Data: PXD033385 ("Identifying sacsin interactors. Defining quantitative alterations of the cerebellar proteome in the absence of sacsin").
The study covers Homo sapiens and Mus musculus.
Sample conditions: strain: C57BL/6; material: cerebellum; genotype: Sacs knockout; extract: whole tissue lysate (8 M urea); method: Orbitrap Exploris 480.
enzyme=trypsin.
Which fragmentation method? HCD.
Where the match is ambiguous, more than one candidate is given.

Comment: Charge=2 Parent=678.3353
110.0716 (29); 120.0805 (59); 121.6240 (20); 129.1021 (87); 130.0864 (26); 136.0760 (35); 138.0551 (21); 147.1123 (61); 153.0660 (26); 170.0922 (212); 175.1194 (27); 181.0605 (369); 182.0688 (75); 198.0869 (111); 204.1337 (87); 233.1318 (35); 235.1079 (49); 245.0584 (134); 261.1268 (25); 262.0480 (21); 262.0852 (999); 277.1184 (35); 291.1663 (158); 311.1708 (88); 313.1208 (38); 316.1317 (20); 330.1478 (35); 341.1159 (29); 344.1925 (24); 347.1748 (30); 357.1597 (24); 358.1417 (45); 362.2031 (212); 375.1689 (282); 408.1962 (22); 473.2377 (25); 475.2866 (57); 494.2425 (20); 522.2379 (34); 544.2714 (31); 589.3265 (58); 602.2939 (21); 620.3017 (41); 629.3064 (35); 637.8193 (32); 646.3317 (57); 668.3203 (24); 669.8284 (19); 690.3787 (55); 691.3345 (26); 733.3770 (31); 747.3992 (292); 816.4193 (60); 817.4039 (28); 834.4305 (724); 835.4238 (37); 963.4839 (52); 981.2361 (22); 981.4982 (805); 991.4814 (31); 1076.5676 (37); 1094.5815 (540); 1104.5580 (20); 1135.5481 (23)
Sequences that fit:
  NM[Oxidation]LFSGTNIASGK (almost certain)
Modifications: oxidation on M2
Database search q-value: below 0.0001
Protein: Sarcoplasmic/endoplasmic reticulum calcium ATPase 3 (Atp2a3, Q64518)
Protein positions: 206-218
Organism: Mus musculus
Order not fixed by the main ion series: N1-M2
Fragment assignments: 120.08 is imm(F) | 129.10 is y1-H2O | 130.09 is y1-NH3 | 147.11 is y1 | 198.09 is b2-CH4SO | 204.13 is y2 | 233.13 is M[Oxidation]L-CO internal | 235.11 is FS internal | 245.06 is b2-NH3 | 261.13 is M[Oxidation]L internal | 262.09 is b2 | 291.17 is y3 | 311.17 is b3-CH4SO | 344.19 is y4-H2O | 347.17 is a3 | 357.16 is b3-H2O | 358.14 is b3-NH3 | 362.20 is y4 | 375.17 is b3 | 408.20 is M[Oxidation]LF internal | 475.29 is y5 | 494.24 is a4 | 522.24 is b4 | 589.33 is y6 | 602.29 is b6-CH4SO | 646.33 is p-CH4SO²⁺ | 690.38 is y7 | 747.40 is y8 | 816.42 is y9-H2O | 817.40 is y9-NH3 | 834.43 is y9 | 963.48 is y10-H2O | 981.50 is y10 | 1076.57 is y11-H2O | 1094.58 is y11